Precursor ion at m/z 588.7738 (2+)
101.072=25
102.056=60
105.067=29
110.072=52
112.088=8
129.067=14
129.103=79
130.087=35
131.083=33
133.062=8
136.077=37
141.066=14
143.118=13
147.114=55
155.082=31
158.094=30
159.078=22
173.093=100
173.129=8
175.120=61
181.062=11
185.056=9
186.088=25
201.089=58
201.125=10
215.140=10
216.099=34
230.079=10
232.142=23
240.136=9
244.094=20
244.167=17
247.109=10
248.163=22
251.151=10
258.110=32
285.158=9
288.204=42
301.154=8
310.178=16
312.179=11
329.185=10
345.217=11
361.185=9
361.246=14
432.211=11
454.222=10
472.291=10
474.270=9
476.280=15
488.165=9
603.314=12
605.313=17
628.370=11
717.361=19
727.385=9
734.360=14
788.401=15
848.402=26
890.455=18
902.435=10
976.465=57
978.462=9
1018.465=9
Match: AEGANEEDLTK
ID confidence: confident, 99%
Alternative assignments: none in contention
Modifications: none | Elemental formula: C47H77N13O22 | Share of listed intensity explained: 41% | Bonds covered: 9 of 10 | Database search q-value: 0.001 | From protein: Cytochrome b-c1 complex subunit 2, mitochondrial (QCR2, P83782) | Protein positions: 189-199 | Protein's organism: Candida albicans | Precursor neutral mass: 1175.533 Da | Cleavage: one end was not made by the enzyme
Peak identities:
  102.056 E immonium
  129.103 y1-H2O
  130.087 y1-NH3
  147.114 y1
  173.093 a2
  201.089 b2
  248.163 y2
  258.110 b3
  361.246 y3
  476.280 y4
  488.165 NEED internal
  605.313 y5
  734.360 y6
  848.402 y7
  976.465 y9

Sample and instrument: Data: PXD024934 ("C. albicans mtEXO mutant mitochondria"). Sample source (organism): Candida albicans. Sample conditions: material: isolated mitochondria; extract: FASP trypsin digest. Proteins were cut into peptides with trypsin. The peptide ions were fragmented by HCD; the mass spectrometer was LTQ Orbitrap Elite.